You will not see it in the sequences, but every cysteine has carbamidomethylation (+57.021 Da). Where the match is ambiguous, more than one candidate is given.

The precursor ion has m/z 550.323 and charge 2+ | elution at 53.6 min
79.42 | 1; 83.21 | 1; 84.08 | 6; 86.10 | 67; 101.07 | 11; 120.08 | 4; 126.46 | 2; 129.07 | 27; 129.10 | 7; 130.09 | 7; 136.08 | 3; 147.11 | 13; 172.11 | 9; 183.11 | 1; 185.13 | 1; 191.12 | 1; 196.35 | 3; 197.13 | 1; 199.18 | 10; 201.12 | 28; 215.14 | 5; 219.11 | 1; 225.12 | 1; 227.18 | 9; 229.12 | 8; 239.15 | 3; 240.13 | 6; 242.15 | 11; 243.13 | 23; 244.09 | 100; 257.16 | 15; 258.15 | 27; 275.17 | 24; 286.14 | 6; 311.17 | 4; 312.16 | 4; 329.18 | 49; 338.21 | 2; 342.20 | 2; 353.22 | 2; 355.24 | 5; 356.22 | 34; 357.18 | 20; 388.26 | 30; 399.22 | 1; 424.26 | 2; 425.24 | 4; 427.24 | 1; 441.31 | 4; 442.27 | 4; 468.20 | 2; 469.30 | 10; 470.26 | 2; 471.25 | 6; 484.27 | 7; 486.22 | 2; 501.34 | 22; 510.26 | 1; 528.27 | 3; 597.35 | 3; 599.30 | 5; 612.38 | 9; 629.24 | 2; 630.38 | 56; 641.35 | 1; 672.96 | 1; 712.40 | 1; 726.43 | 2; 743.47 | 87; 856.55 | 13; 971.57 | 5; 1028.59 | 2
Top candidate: AGDIIEIIQK (firm)
Modified residues: none
Calculated monoisotopic mass: 1098.6285 Da
Matched intensity: 91%
Bond coverage: 9 of 9
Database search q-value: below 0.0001
From protein: Myosin-1 (SMACR_05008, A0A8S8ZZM2)
Residues: 1098-1107
Residues whose order the peaks leave open: none
Fragment ions: 84.08: immonium K-NH3, 86.10: immonium L/I, 101.07: a2, 129.07: b2, 129.10: y1-H2O, 130.09: y1-NH3, 147.11: y1, 199.18: internal II-CO, 201.12: internal DI-CO, 215.14: internal IE-CO, 225.12: internal IE-H2O, 227.18: internal II, 229.12: internal DI, 242.15: internal IQ, 243.13: internal IE, 244.09: b3, 257.16: y2-H2O, 258.15: y2-NH3, 275.17: y2, 286.14: internal GDI, 329.18: a4, 338.21: internal IIE-H2O, 342.20: internal DII, 355.24: internal IIQ, 356.22: internal IIE, 357.18: b4, 388.26: y3, 399.22: internal GDII, 442.27: a5, 469.30: internal IIEI, 470.26: b5, 471.25: internal DIIE, 484.27: internal EIIQ, 501.34: y4, 599.30: b6, 612.38: y5-H2O, 630.38: y5, 726.43: y6-NH3, 743.47: y6, 856.55: y7, 971.57: y8, 1028.59: y9

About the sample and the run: Source species: Sordaria macrospora. Sample details: strain: R19027 (wild type); genotype: wild type; genome: PRJNA391581; material: mycelium; time: 7 days; medium: BMM liquid medium; method: trypsin digestion, pH 8. The digest was prepared with trypsin.